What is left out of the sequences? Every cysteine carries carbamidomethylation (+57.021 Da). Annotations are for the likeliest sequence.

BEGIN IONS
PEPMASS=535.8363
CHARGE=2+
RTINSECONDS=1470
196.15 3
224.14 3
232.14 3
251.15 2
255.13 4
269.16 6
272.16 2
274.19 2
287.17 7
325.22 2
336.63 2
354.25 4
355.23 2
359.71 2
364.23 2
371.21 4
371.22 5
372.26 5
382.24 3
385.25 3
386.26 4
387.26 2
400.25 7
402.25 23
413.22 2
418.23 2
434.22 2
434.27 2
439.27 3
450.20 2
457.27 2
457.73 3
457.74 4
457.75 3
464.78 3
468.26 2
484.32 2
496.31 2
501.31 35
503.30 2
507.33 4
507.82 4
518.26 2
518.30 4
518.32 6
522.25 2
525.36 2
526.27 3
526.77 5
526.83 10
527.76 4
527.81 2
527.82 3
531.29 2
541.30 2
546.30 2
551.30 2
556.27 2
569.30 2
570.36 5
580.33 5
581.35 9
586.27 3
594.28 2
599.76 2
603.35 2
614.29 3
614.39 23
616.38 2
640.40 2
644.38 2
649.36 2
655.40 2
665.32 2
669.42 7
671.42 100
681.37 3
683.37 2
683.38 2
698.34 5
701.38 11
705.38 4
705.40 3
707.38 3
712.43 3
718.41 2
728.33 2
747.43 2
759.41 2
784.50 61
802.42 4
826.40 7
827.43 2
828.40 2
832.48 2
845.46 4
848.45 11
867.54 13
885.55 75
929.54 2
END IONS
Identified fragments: 232.14 y2, 402.25 y4, 501.31 y5, 614.39 y6, 671.42 y7, 784.50 y8, 885.55 y9, 507.33 y10++, 287.17 b3, 400.25 b4, 457.27 b5, 570.36 b6, 669.42 b7, 867.54 y9-H2O, 434.27 y9-H2O++, 269.16 b3-H2O, 382.24 b4-H2O, 439.27 b5-H2O, 372.26 a4, 526.83 p-H2O++
Candidate: GKTLGIVGIGR 99%
Mods: none
Chemical formula: C47H87N15O13
Precursor error: -2.5 ppm
Intensity explained: 62%
Backbone bonds with an ion: 8 of 10
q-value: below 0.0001
Observed mass: 1069.658 Da
Order not fixed by the main ion series: G8-I9, G10-R11

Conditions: The origin of the sample is Flavobacterium sp. F52. Sample conditions: material: whole cells; medium: minimal A medium with glucose. Protein cleavage by trypsin. Instrument: Orbitrap Fusion.